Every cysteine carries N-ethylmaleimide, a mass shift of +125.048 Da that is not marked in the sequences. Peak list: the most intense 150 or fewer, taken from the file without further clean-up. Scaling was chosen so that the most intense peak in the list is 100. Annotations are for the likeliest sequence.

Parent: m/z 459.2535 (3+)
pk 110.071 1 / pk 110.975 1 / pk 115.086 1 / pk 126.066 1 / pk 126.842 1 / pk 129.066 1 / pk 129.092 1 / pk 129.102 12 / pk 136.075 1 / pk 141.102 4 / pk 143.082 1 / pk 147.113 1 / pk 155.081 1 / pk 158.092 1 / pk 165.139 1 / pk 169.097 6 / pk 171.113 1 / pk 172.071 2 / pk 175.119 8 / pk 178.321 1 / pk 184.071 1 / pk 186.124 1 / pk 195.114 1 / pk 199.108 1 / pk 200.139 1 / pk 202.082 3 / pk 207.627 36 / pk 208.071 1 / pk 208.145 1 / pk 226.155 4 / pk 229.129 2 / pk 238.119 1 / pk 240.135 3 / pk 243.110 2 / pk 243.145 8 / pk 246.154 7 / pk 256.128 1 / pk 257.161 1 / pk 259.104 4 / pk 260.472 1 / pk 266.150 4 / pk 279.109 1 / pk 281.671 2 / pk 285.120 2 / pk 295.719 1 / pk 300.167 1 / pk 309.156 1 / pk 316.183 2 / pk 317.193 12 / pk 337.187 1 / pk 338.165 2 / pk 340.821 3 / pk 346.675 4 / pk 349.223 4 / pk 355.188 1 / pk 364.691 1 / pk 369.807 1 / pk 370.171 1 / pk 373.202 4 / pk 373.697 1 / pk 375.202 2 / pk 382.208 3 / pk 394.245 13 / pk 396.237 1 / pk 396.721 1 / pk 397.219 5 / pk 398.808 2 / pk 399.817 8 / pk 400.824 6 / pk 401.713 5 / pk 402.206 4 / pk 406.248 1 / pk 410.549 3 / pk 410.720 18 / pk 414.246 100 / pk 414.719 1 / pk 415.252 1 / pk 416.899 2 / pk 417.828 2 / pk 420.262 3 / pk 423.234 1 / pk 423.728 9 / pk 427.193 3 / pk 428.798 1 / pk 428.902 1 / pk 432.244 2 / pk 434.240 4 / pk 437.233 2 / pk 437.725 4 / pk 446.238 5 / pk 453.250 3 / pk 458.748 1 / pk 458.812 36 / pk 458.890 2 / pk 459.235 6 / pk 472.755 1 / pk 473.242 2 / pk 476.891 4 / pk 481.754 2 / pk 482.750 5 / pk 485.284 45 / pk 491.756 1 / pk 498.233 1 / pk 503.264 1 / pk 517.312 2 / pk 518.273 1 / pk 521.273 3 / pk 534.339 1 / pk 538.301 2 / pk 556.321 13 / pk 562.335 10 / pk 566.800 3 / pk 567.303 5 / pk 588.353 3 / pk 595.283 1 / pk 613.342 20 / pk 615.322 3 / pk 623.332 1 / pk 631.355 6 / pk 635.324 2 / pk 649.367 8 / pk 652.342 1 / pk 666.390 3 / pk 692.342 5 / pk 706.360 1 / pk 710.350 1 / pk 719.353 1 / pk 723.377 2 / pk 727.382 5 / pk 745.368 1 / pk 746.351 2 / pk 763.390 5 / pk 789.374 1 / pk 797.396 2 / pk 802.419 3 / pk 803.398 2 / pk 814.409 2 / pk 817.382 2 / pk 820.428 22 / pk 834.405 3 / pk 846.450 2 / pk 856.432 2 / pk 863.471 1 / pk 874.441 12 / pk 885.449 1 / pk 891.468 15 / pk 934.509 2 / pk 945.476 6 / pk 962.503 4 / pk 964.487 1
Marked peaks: [(175.12, "y1 +R"), (246.15, "y2 +A"), (317.19, "y3 +A"), (414.25, "y4 +P"), (207.63, "y4++"), (485.28, "y5 +A"), (243.15, "y5++"), (556.32, "y6 +A"), (613.34, "y7 +G"), (727.38, "y8 +N"), (814.41, "y9 +S"), (885.45, "y10 +A"), (491.76, "y11++ +P"), (226.16, "b2 +KP"), (394.25, "b4 +PA"), (562.34, "b6 +PA"), (281.67, "b6++"), (649.37, "b7 +S"), (382.21, "b8++ +N"), (820.43, "b9 +G"), (410.72, "b9++"), (891.47, "b10 +A"), (446.24, "b10++"), (962.50, "b11 +A"), (481.75, "b11++"), (158.09, "y1-NH3"), (229.13, "y2-NH3"), (300.17, "y3-NH3"), (396.24, "y4-H2O"), (397.22, "y4-NH3"), (797.40, "y9-NH3"), (964.49, "y11-H2O"), (482.75, "y11-H2O++"), (518.27, "y12-H2O++"), (566.80, "y13-H2O++"), (615.32, "y14-H2O++"), (208.15, "b2-H2O"), (631.36, "b7-H2O"), (316.18, "b7-H2O++"), (373.20, "b8-H2O++"), (373.70, "b8-NH3++"), (802.42, "b9-H2O"), (803.40, "b9-NH3"), (401.71, "b9-H2O++"), (402.21, "b9-NH3++"), (874.44, "b10-NH3"), (437.23, "b10-H2O++"), (437.73, "b10-NH3++"), (945.48, "b11-NH3"), (472.76, "b11-H2O++"), (473.24, "b11-NH3++"), (521.27, "b12-H2O++"), (534.34, "a6"), (863.47, "a10"), (934.51, "a11"), (453.25, "precursor-H2O+++"), (115.09, "internal AA-CO"), (129.07, "internal GA"), (141.10, "internal PA-CO"), (143.08, "internal AA"), (169.10, "internal PA"), (172.07, "internal NG"), (184.07, "internal SN-H2O"), (195.11, "internal PP"), (202.08, "internal SN"), (238.12, "internal PAS-H2O"), (240.14, "internal APA"), (243.11, "internal NGA"), (256.13, "internal PAS"), (259.10, "internal SNG"), (266.15, "internal PPA"), (337.19, "internal PAPA"), (370.17, "internal PASN"), (427.19, "internal PASNG"), (434.24, "internal PPAPA"), (498.23, "internal PASNGA"), (415.25, "y4 M+1")]
ID: KPPAPASNGAAPAAR (0.99)
Chemical formula: C59H98N20O18
Calculated mass: 1374.7368 Da
Explained intensity: 72%
Backbone bonds with an ion: 12 of 14
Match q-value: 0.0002
Neutral mass: 1374.739 Da
Stretches of unproven order: K1-P2, P3-A4

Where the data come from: Species listed for the study: Yarrowia lipolytica and Rhodotorula toruloides. Recorded for this sample: strain: IFO0880; material: cells; method: label-free data-dependent acquisition, Orbitrap Fusion Lumos. The digest was prepared with trypsin. Acquired with HCD fragmentation.